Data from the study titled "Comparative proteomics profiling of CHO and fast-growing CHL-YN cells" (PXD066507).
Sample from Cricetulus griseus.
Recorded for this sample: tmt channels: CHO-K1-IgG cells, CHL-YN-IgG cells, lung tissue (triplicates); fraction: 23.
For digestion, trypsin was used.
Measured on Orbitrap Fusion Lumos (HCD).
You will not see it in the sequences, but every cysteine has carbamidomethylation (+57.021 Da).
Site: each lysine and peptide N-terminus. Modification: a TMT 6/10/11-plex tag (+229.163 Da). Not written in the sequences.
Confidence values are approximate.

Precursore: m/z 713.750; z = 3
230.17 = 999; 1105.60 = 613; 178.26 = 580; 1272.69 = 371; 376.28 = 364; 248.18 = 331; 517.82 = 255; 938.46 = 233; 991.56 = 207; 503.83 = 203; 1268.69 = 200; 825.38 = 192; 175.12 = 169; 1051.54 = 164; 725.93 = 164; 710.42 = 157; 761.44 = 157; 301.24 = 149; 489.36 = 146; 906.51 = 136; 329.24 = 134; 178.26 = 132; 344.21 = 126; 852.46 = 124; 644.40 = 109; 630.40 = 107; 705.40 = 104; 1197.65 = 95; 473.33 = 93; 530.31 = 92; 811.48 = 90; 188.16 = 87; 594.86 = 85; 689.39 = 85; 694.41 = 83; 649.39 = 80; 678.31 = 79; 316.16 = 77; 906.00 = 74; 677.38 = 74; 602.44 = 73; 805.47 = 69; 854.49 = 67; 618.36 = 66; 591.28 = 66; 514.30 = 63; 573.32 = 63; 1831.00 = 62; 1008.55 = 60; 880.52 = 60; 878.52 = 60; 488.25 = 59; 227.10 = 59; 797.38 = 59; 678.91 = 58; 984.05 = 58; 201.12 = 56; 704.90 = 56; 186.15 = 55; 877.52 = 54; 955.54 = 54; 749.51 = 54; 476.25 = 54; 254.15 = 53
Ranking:
#1 VSNFKPGVYAVSVTGR (99%)
Chemical formula: C92[13C]8H161N23[15N]2O26; Matched intensity: 43%; Backbone bonds with an ion: 11 of 15; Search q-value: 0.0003; Observed mass: 2138.228 Da; Stretches of unproven order: S2-N3, V11-S12, V13-G15
Identified fragments:
- 175.12: y1
- 618.36: y6
- 689.39: y7
- 852.46: y8
- 1008.55: y10
- 1105.60: y11
- 805.47: y13++
- 906.00: y15++
- 329.24: b1
- 530.31: b3
- 677.38: b4
- 517.82: b5++
- 594.86: b7++
- 644.40: b8++
- 725.93: b9++
- 761.44: b10++
- 854.49: b12++
- 316.16: y3-NH3
- 301.24: a1
- 649.39: a4
- 254.15: PGV internal
- 488.25: PGVYA internal
- 230.17: cleaved tag
- 906.51: y15++ M+1